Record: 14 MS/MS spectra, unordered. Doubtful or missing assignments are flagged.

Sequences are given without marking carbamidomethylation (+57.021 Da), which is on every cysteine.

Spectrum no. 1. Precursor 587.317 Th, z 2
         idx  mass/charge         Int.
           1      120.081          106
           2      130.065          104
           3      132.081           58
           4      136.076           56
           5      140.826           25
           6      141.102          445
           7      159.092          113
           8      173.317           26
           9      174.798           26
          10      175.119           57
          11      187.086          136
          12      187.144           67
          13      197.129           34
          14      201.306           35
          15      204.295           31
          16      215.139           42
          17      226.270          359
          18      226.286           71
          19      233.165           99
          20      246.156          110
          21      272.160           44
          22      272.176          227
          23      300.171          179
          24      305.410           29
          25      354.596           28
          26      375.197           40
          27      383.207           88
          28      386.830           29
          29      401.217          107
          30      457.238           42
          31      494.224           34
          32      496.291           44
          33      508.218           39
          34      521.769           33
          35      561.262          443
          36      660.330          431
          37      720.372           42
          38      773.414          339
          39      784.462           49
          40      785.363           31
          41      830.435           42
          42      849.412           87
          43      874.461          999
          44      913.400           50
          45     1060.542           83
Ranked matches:
- LWTLVGEEAR [almost certain]
Formula: C53H84N14O16; Cleavages seen: 8 of 9; Protein: Large ribosomal subunit protein uL15/eL18 domain-containing protein (CHLRE_02g115200v5, A8I2T0)
Assignments: 874.461 y8 | 561.262 y5 | 660.330 y6 | 773.414 y7 | 272.176 a2 | 300.171 b2 | 159.092 Imm-W | 246.156 y2 | 401.217 b3 | 383.207 b3-H2O | 1060.542 y9 | 187.144 int TL-CO | 175.119 y1 | 496.291 b4-H2O | 215.139 int TL | 375.197 y3 | 197.129 int TL-H2O | 521.769 y9-H2O++

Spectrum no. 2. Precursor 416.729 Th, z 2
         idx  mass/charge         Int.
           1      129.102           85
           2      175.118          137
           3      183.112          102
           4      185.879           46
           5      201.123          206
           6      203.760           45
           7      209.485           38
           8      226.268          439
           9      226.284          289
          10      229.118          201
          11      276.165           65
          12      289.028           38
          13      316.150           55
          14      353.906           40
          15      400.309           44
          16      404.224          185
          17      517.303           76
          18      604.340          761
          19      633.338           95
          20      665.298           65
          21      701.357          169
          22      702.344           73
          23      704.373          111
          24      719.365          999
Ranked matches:
- IDSLQTR [almost certain]
Formula: C34H61N11O13; Cleavages seen: 6 of 6; Protein: Pescadillo homolog (CHLRE_16g683793v5, A0A2K3CU29)
Assignments: 719.365 y6 | 604.340 y5 | 201.123 a2 | 229.118 b2 | 404.224 y3 | 701.357 y6-H2O | 175.118 y1 | 517.303 y4 | 702.344 y6-NH3 | 276.165 y2 | 316.150 b3

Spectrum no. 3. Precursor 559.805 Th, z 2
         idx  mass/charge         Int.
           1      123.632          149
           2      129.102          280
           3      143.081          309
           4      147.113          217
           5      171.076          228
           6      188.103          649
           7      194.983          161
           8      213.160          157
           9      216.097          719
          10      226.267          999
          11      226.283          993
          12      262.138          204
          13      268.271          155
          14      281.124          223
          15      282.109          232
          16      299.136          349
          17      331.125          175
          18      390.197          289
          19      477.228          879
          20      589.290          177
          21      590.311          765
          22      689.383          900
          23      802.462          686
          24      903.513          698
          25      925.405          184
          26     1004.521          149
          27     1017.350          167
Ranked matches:
- NTTLVISGADK [almost certain]
Formula: C47H83N13O18; Cleavages seen: 8 of 10; Protein: Large ribosomal subunit protein uL6 alpha-beta domain-containing protein (CHLRE_09g415950v5, A8J503)
Assignments: 689.383 y7 | 477.228 y5 | 590.311 y6 | 216.097 b2 | 903.513 y9 | 802.462 y8 | 188.103 a2 | 299.136 b3-H2O | 390.197 y4 | 129.102 y1-H2O | 147.113 y1 | 262.138 y2 | 331.125 int SGAD | 213.160 int LV

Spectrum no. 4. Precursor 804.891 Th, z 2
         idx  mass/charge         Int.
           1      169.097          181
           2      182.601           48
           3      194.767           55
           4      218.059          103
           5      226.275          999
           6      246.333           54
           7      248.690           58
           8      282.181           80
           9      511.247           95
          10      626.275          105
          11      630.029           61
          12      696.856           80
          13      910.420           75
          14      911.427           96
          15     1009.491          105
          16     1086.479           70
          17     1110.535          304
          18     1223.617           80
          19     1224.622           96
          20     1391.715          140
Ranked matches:
- GCPALTVNAVDSYNK [almost certain]
Formula: C68H109N19O24S; Cleavages seen: 7 of 14
Assignments: 1110.535 y10 | 1391.715 y13 | 1009.491 y9 | 626.275 y5 | 218.059 b2 | 1224.622 y11 isotope | 511.247 y4 | 1223.617 y11 | 282.181 int PAL | 910.420 y8

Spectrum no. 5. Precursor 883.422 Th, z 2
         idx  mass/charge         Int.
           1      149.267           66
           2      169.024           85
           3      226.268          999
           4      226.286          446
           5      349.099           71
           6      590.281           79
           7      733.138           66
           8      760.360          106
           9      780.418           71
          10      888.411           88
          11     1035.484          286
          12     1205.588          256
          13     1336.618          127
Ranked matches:
- IGVCMGIFQEDNVQR [highly likely]
Formula: C74H120N22O24S2; Cleavages seen: 5 of 14
Assignments: 1035.484 y8 | 1205.588 y10 | 1336.618 y11 | 760.360 y6 | 888.411 y7 | 349.099 int CMG

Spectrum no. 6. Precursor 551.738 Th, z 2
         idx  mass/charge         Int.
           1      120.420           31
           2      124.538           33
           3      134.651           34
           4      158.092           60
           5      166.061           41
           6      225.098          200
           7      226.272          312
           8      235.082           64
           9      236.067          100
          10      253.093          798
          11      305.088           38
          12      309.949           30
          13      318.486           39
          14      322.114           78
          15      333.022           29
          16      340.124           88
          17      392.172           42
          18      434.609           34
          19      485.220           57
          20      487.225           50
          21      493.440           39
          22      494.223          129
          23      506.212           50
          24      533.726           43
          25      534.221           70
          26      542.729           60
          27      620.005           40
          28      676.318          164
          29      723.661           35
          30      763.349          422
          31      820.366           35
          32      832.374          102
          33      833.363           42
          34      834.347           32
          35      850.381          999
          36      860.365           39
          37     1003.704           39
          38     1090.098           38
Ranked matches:
- DHSSGLNCGR [almost certain]
Formula: C41H67N17O17S; Cleavages seen: 6 of 9; Protein: Malate synthase (MS1, Q6X898)
Assignments: 850.381 y8 | 253.093 b2 | 763.349 y7 | 225.098 a2 | 676.318 y6 | 494.223 y9++ | 832.374 y8-H2O | 340.124 b3 | 322.114 b3-H2O | 235.082 b2-H2O | 158.092 y1-NH3 | 542.729 prec-H2O++ | 485.220 y9-H2O++ | 506.212 y4 | 392.172 y3

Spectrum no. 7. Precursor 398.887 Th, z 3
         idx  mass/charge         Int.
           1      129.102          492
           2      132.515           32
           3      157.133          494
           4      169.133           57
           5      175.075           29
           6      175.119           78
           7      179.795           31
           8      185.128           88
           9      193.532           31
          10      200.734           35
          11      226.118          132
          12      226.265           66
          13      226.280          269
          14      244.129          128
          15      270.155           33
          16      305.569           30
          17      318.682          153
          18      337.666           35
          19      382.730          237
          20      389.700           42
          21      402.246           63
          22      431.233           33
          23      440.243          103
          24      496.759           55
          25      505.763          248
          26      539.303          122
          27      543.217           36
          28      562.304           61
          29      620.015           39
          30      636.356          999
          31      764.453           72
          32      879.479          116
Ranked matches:
- ALMDKPHNIR [almost certain]
Formula: C51H87N17O14S; Cleavages seen: 8 of 9; Protein: Elongation factor Tu, chloroplastic (CHLRE_12g516200v5, A8JHX9)
Assignments: 636.356 y5 | 157.133 a2 | 505.763 y8++ | 382.730 y6++ | 318.682 y5++ | 244.129 int DK | 539.303 y4 | 879.479 y7 | 440.243 y7++ | 185.128 b2 | 175.119 y1 | 764.453 y6 | 402.246 y3 | 562.304 y9++ | 496.759 y8-H2O++ | 270.155 y4++

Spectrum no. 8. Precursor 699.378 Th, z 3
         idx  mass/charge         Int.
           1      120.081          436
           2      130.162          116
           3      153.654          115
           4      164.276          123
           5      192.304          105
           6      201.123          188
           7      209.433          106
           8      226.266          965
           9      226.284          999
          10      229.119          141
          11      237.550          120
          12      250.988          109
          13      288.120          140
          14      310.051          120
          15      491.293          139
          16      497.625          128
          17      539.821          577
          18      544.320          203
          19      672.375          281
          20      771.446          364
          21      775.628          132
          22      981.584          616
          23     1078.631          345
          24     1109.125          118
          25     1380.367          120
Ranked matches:
- EVIDNQTFAPPLVQLQQR [highly likely]
Formula: C93H150N26O29; Cleavages seen: 6 of 17; Protein: Eukaryotic translation initiation factor 3 subunit E (CHLRE_12g498100v5, A8JGK5)
Assignments: 981.584 y8 | 539.821 y9++ | 120.081 Imm-F | 771.446 y6 | 1078.631 y9 | 672.375 y5 | 544.320 y4 | 201.123 a2 | 229.119 b2 | 491.293 y8++

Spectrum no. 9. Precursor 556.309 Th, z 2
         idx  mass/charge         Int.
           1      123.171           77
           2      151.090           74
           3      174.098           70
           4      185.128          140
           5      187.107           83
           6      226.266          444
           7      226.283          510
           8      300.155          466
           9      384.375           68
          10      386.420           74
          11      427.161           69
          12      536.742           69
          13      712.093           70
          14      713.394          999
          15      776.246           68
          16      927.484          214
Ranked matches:
- IADVPAVAAER [highly likely]
Formula: C48H82N14O16; Cleavages seen: 3 of 10; Protein: Bms1-type G domain-containing protein (CHLRE_16g673700v5, A0A2K3CVJ5)
Assignments: 713.394 y7 | 300.155 b3 | 927.484 y9 | 185.128 b2

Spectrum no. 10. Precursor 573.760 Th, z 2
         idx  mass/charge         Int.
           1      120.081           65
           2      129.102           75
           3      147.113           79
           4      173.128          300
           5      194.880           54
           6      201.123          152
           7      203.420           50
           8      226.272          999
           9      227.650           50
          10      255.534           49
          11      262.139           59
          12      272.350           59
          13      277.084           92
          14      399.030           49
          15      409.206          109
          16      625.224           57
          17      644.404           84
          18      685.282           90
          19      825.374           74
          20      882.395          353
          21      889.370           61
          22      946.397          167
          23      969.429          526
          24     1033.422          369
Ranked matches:
- ISGGFM(+15.99)EFDK [almost certain]
Formula: C51H75N11O17S; Cleavages seen: 7 of 9; Protein: Ribosomal protein (CHLRE_02g088900v5, A8I8Z4)
Assignments: 969.429 y9-CH4SO | 1033.422 y9 | 882.395 y8-CH4SO | 173.128 a2 | 946.397 y8 | 201.123 b2 | 409.206 y3 | 685.282 y5 | 147.113 y1 | 129.102 y1-H2O | 825.374 y7-CH4SO | 120.081 Imm-F | 889.370 y7 | 262.139 y2

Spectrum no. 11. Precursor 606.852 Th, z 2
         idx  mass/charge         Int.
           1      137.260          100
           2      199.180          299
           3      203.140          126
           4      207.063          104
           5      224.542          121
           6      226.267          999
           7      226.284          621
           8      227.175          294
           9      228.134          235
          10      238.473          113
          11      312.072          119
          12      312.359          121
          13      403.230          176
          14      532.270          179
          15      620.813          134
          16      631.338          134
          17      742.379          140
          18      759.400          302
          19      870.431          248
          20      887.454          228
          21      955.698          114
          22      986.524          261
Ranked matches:
- LLVQQVEGAQK [almost certain]
Formula: C53H93N15O17; Cleavages seen: 6 of 10; Protein: RNA helicase (CHLRE_17g727700v5, A0A2K3CQR4)
Assignments: 759.400 y7 | 199.180 a2 | 227.175 b2 | 986.524 y9 | 870.431 y8-NH3 | 228.134 int VQ | 887.454 y8 | 532.270 y5 | 403.230 y4 | 742.379 y7-NH3 | 631.338 y6

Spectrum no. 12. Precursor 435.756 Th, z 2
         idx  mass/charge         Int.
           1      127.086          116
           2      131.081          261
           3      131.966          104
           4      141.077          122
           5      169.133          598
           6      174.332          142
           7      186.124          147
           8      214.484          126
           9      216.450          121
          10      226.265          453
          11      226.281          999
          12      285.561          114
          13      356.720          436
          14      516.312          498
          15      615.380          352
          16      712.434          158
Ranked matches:
- SAPVAVQAK [highly likely]
Formula: C38H67N11O12; Cleavages seen: 3 of 8; Protein: HTH La-type RNA-binding domain-containing protein (CHLRE_10g441200v5, A0A2K3DAI3)
Assignments: 516.312 y5 | 356.720 y7++ | 615.380 y6 | 131.081 a2 | 712.434 y7

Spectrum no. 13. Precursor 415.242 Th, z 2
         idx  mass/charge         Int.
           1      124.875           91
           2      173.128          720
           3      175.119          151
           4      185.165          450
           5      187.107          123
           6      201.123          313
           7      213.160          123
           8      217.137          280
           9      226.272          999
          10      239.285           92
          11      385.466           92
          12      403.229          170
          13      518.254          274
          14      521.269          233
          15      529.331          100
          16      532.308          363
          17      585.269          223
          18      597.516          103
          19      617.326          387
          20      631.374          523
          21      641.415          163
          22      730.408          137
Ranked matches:
- VLVDVER [highly likely]
Formula: C36H64N10O12; Cleavages seen: 5 of 6; Protein: Uncharacterized protein (CHLRE_16g656250v5, A8J8G5)
Assignments: 185.165 a2 | 617.326 y5 | 518.254 y4 | 403.229 y3 | 175.119 y1 | 730.408 y6 | 213.160 b2

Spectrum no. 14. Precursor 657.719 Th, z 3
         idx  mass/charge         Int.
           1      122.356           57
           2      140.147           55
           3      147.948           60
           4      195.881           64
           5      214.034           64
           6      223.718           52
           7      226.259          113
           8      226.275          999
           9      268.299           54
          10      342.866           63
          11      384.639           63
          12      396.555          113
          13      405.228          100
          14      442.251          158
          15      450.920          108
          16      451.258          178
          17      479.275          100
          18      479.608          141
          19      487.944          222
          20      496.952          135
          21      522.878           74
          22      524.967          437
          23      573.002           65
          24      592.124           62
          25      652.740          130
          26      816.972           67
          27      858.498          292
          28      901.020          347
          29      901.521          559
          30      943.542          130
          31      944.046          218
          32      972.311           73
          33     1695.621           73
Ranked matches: no confident match

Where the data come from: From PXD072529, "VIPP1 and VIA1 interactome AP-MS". Organisms in this study: Synechocystis sp. PCC 6803 and Chlamydomonas reinhardtii. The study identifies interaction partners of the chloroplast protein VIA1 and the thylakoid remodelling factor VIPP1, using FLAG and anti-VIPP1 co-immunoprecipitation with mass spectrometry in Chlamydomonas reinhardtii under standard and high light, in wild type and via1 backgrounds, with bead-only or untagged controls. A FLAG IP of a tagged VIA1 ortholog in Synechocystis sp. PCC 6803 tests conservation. Experimental condition: extract: co-immunoprecipitation eluate, in-gel trypsin digest. Proteolysis was carried out with trypsin. Which fragmentation method? HCD.